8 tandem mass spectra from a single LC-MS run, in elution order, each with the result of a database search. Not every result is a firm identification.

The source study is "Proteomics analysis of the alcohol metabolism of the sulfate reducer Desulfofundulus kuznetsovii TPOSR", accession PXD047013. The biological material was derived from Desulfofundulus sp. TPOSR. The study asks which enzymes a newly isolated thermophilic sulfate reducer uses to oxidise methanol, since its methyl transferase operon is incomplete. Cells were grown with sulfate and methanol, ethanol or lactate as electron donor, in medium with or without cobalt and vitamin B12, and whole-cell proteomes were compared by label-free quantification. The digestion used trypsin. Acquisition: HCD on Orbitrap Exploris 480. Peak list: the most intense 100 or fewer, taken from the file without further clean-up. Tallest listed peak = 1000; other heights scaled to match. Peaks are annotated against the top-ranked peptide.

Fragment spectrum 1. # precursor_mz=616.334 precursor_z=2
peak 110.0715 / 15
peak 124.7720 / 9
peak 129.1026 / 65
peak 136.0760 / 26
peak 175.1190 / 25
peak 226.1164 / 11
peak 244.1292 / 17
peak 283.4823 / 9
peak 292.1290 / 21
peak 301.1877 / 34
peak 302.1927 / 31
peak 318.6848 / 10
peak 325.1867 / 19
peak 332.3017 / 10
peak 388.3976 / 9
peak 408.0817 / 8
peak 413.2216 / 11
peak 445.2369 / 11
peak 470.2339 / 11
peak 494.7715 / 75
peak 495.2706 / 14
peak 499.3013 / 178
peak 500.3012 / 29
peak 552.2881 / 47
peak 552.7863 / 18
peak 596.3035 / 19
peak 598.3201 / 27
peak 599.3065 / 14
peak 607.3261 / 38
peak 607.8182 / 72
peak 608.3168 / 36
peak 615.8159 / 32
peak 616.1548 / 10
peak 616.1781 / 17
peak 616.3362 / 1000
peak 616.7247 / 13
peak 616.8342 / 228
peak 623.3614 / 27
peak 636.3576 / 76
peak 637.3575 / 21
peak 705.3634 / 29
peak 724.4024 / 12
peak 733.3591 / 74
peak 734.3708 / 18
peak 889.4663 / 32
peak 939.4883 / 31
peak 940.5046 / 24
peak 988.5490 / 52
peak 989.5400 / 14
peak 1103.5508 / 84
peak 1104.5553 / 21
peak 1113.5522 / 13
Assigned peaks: 175.1190 y1, 499.3013 y4, 636.3576 y5, 318.6848 y5²⁺, 889.4663 y8, 445.2369 y8²⁺, 988.5490 y9, 494.7715 y9²⁺, 1103.5508 y10, 552.2881 y10²⁺, 244.1292 b2, 596.3035 b6, 733.3591 b7, 226.1164 b2-H2O, 325.1867 b3-H2O, 607.3261 precursor-H2O²⁺, 607.8182 precursor-NH3²⁺, 616.3362 precursor²⁺, 110.0715 Imm-H, 495.2706 y9²⁺ 13C, 500.3012 y4 13C, 552.7863 y10²⁺ 13C, 608.3168 precursor-NH3²⁺ 13C, 616.8342 precursor²⁺ 13C, 637.3575 y5 13C, 1104.5553 y10 13C
Leading candidate: KDVD(-h2o)GVHPINR (confidence 85%) or anything else (confidence 15%)

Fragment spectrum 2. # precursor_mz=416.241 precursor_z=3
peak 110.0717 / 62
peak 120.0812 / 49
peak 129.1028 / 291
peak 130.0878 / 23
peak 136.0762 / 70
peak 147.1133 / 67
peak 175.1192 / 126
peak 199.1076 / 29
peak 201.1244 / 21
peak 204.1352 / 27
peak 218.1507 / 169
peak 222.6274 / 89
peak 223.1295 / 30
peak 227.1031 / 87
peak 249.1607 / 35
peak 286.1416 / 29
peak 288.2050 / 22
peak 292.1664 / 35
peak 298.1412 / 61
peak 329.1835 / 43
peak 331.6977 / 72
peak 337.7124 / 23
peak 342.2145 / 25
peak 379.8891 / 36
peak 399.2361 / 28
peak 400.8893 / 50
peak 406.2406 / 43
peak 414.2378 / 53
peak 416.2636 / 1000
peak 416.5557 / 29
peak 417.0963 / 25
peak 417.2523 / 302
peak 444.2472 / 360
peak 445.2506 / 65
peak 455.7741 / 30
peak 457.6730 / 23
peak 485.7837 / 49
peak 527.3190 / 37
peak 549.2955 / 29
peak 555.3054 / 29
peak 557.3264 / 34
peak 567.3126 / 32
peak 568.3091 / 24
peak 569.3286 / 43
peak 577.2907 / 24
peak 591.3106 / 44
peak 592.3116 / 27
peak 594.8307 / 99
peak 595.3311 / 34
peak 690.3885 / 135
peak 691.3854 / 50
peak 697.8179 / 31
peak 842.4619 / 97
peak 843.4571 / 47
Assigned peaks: 147.1133 y1, 218.1507 y2, 444.2472 y4, 222.6274 y4²⁺, 557.3264 y5, 842.4619 y8, 485.7837 y9²⁺, 567.3126 y10²⁺, 591.3106 b5, 690.3885 b6, 129.1028 y1-H2O, 130.0878 y1-NH3, 201.1244 y2-NH3, 329.1835 y3-H2O, 249.1607 a2, 199.1076 internal PE-CO, 227.1031 internal PE, 286.1416 internal GEV, 292.1664 internal YK, 298.1412 internal PEA, 414.2378 internal KGEV, 136.0762 Imm-Y, 223.1295 y4²⁺ 13C, 445.2506 y4 13C, 592.3116 b5 13C, 691.3854 b6 13C
Leading candidate: IYKGEVLPEAK (confidence 99%)

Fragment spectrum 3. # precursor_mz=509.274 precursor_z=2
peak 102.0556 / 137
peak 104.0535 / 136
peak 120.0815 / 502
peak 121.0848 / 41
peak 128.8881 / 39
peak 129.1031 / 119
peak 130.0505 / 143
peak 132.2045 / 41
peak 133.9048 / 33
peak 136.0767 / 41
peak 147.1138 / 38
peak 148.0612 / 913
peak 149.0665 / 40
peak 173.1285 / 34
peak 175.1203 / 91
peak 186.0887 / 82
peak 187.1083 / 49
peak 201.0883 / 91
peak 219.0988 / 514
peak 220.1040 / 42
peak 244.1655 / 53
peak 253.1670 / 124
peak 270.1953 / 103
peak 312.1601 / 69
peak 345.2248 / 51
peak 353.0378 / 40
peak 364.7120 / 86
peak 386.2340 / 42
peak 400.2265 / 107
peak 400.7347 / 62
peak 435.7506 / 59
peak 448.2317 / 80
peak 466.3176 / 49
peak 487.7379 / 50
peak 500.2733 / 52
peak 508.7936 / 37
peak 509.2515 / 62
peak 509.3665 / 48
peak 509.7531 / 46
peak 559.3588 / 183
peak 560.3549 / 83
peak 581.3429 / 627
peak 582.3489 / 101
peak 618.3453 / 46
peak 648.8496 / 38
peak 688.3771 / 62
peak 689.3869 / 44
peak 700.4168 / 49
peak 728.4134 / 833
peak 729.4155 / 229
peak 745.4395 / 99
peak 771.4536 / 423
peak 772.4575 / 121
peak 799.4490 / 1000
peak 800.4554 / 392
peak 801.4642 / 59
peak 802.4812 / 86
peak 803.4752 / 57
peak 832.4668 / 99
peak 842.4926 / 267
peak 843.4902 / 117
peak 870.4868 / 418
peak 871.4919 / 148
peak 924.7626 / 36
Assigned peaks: 148.0612 y1, 219.0988 y2, 270.1953 b2, 466.3176 b4, 581.3429 b5, 728.4134 b6, 364.7120 b6²⁺, 799.4490 b7, 400.2265 b7²⁺, 870.4868 b8, 435.7506 b8²⁺, 130.0505 y1-H2O, 201.0883 y2-H2O, 253.1670 b2-NH3, 700.4168 a6, 771.4536 a7, 842.4926 a8, 500.2733 precursor-H2O²⁺, 312.1601 internal PVD, 102.0556 Imm-E, 120.0815 Imm-F, 121.0848 Imm-F 13C, 149.0665 y1 13C, 220.1040 y2 13C, 582.3489 b5 13C, 729.4155 b6 13C, 772.4575 a7 13C, 800.4554 b7 13C, 801.4642 b7 13C2, 843.4902 a8 13C, 871.4919 b8 13C
Leading candidate: LRPVDFAAE (confidence 99%)

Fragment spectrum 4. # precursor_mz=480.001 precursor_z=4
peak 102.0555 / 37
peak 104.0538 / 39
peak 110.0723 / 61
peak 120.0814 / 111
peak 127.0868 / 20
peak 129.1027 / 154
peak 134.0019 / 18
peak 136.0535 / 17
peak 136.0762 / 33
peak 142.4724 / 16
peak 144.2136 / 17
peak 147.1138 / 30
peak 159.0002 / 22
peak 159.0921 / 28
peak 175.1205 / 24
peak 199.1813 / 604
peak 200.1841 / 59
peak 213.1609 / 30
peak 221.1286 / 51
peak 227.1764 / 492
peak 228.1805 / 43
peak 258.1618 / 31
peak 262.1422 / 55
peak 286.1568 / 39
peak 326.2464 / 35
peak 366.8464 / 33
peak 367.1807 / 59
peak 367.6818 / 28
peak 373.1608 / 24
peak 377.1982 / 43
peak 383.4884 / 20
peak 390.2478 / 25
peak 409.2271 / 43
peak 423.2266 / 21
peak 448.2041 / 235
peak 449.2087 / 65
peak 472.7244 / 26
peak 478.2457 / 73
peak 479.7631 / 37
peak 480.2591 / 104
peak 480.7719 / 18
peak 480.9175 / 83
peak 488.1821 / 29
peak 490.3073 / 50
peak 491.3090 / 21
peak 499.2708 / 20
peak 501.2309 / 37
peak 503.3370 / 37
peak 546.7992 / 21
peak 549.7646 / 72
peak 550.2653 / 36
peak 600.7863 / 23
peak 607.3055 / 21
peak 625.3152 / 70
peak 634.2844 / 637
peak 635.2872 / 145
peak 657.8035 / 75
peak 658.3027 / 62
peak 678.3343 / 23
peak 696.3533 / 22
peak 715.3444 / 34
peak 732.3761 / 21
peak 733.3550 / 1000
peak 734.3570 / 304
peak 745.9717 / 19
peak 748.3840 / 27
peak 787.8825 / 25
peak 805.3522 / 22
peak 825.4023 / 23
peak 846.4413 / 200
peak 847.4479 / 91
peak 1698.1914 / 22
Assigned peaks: 175.1205 y1, 377.1982 y3, 478.2457 y4, 625.3152 y5, 696.3533 y6, 472.7244 y8²⁺, 501.2309 y9²⁺, 549.7646 y10²⁺, 366.8464 y10³⁺, 657.8035 y12²⁺, 787.8825 y14²⁺, 490.3073 b4, 607.3055 y5-H2O, 678.3343 y6-H2O, 546.7992 b10-H2O²⁺, 104.0538 Imm-M, 110.0723 Imm-H, 120.0814 Imm-F, 491.3090 b4 13C, 550.2653 y10²⁺ 13C, 658.3027 y12²⁺ 13C
Leading candidate: KITFLDTPGHE(-h2o)AFTAMR (confidence 30%) or anything else (confidence 70%)

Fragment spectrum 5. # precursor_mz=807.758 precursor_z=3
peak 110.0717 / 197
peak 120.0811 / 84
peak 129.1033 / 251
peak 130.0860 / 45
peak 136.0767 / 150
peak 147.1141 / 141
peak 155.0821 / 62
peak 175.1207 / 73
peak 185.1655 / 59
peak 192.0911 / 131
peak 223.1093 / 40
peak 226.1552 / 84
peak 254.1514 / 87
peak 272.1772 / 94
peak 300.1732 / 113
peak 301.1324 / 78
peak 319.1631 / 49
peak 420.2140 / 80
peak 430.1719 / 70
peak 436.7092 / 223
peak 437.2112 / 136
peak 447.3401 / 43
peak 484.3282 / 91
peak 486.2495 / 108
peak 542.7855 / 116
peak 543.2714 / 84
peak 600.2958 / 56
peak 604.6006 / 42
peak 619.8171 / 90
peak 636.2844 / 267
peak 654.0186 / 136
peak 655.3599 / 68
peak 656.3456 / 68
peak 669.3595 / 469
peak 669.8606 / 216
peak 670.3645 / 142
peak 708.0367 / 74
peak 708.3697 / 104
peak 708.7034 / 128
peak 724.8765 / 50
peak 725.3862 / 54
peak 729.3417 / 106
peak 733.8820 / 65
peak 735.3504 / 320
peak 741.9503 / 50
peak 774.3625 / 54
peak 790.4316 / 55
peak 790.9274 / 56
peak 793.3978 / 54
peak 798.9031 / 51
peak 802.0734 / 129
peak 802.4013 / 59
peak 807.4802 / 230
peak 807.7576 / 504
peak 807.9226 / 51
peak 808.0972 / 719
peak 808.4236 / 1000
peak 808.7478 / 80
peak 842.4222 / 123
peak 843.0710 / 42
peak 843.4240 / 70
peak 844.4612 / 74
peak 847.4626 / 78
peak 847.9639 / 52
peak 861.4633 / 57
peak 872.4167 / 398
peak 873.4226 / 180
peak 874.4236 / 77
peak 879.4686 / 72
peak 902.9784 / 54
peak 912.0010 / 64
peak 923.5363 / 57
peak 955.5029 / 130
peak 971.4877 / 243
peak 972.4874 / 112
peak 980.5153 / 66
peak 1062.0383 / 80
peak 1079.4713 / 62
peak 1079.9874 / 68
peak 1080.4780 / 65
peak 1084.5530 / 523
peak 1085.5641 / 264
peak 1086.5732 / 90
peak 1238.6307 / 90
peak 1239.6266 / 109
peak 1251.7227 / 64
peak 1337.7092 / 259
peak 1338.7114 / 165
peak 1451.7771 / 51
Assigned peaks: no assignments
Leading candidate: unidentified

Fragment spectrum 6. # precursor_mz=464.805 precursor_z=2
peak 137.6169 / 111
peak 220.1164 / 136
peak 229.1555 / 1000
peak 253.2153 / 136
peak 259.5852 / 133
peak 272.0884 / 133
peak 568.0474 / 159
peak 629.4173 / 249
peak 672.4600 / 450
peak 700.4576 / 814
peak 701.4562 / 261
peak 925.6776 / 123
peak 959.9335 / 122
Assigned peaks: 229.1555 y2, 629.4173 b5, 700.4576 b6, 672.4600 a6, 701.4562 b6 13C
Leading candidate: RLVLFAPL (confidence 55%) or anything else (confidence 45%)

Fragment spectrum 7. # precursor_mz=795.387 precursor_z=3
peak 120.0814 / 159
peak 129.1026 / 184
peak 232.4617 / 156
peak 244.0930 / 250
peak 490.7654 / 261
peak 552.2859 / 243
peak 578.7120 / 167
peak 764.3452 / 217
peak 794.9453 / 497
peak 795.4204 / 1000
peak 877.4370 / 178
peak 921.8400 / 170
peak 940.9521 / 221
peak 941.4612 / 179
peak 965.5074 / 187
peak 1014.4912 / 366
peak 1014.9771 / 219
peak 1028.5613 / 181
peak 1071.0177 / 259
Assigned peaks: 764.3452 y6, 877.4370 y7, 940.9521 y16²⁺, 1014.4912 y17²⁺, 1071.0177 y18²⁺, 244.0930 b2, 120.0814 Imm-F, 941.4612 y16²⁺ 13C
Leading candidate: DQIFEEGVLDLPEIEEYAPR with a sodium ion in place of a proton (+21.982 Da); the site is not settled (confidence 30%) or anything else (confidence 70%)

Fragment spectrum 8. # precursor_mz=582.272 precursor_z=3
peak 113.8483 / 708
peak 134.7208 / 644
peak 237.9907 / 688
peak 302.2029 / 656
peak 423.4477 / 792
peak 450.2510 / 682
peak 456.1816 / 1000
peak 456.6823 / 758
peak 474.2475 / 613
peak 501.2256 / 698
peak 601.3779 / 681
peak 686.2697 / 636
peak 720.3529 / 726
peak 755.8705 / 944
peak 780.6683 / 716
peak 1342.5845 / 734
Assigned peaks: no assignments
Leading candidate: no confident match